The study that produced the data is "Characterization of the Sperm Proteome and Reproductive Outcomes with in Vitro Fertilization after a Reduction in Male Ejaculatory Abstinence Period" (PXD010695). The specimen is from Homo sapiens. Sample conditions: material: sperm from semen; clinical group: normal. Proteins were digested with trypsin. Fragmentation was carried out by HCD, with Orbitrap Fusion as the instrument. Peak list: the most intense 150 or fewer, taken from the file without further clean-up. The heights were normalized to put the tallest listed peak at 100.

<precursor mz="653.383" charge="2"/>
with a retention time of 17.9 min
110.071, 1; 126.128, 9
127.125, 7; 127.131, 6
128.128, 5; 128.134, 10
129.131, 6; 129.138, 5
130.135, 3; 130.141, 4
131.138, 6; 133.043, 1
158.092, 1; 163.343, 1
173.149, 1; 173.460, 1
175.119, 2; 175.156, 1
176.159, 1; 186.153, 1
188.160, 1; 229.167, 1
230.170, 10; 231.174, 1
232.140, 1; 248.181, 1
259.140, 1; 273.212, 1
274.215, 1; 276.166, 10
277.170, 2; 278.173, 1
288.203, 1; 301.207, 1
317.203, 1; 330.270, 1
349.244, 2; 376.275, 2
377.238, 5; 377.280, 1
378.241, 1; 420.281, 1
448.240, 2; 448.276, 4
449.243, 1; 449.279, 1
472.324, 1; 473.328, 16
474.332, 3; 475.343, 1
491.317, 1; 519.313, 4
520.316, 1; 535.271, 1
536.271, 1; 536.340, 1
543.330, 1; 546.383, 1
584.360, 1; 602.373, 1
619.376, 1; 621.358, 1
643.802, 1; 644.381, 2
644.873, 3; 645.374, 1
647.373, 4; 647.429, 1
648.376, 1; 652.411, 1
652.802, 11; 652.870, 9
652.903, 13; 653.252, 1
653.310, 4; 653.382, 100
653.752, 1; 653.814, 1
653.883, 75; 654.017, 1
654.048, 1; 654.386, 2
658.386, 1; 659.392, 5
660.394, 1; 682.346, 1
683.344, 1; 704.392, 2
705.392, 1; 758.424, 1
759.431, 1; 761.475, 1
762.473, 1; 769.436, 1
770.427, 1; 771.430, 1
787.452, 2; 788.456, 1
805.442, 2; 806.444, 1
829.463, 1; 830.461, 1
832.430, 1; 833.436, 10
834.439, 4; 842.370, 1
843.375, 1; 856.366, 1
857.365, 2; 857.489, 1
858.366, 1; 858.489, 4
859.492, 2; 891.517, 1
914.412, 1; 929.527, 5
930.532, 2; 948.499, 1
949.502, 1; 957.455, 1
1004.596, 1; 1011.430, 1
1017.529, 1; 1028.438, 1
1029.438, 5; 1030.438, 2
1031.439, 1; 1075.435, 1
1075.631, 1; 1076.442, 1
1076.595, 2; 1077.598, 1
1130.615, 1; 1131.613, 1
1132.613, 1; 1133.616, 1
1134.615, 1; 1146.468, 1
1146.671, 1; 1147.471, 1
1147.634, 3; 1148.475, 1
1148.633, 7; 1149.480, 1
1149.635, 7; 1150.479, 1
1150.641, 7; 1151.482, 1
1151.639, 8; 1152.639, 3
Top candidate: (tmt)-FAAQGEPK(tmt), 99%
Calculated monoisotopic mass: 1304.7494 Da | Bonds covered: 7 of 7 | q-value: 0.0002 | Observed mass: 1304.751 Da | Residues the ladder does not order: none
Explained peaks:
ion	m/z
y1 +K(tmt)	376.275
y2 +P	473.328
y3 +E	602.373
y4 +G	659.392
y5 +Q	787.452
y6 +A	858.489
y7 +A	929.527
b1 +(tmt)-F	377.238
b2 +A	448.276
b3 +A	519.313
b4 +Q	647.373
b5 +G	704.392
b6 +E	833.436
y3-H2O	584.360
y5-H2O	769.436
y5-NH3	770.427
a1	349.244
a2	420.281
a3	491.317
a4	619.376
a6	805.442
parent-H2O++	644.381
parent-NH3++	644.873
parent++	653.382
tag ion	230.170
reporter	126.128
reporter	127.125
reporter	127.131
reporter	128.128
reporter	128.134
reporter	129.131
reporter	129.138
reporter	130.135
reporter	130.141
reporter	131.138
tag ion isotope	231.174
y1 isotope	377.280
b1 isotope	378.241
b2 isotope	449.279
y2 isotope	474.332
b3 isotope	520.316
parent-NH3++ isotope	645.374
b4 isotope	648.376
parent++ isotope	653.883
parent++ 2nd isotope	654.386
y4 isotope	660.394
b5 isotope	705.392
y5-NH3 isotope	771.430
y5 isotope	788.456
a6 isotope	806.444
b6 isotope	834.439
y6 isotope	859.492
y7 isotope	930.532